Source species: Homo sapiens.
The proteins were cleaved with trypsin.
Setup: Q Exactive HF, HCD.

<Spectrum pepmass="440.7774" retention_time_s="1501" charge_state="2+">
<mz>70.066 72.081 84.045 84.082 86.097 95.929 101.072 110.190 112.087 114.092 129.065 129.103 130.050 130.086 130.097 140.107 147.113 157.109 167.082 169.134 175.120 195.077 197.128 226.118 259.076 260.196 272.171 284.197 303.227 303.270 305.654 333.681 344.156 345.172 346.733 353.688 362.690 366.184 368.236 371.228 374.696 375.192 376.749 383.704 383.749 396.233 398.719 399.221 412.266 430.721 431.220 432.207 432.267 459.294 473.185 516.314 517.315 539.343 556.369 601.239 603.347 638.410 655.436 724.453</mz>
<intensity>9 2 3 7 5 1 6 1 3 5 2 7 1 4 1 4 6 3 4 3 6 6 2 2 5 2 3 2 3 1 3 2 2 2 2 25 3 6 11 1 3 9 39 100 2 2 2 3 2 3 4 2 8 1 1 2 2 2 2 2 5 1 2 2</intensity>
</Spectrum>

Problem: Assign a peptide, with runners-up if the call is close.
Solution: GAPVKRPR - 99%

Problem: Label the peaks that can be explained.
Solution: 70.066 = imm. P, 72.081 = imm. V, 84.082 = imm. K-NH3, 101.072 = a2, 112.087 = imm. R-NH3, 129.065 = b2, 157.109 = y1-H2O, 175.120 = y1, 226.118 = b3, 272.171 = y2, 368.236 = y6-NH3^2, 376.749 = y6^2, 412.266 = y7^2, 432.267 = p-NH3^2, 539.343 = y4-NH3, 556.369 = y4, 638.410 = y5-NH3, 655.436 = y5

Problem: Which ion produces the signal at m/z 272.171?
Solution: At m/z 272.171 the ion is y2, which denotes the last 2 residues (PR), charge 1+.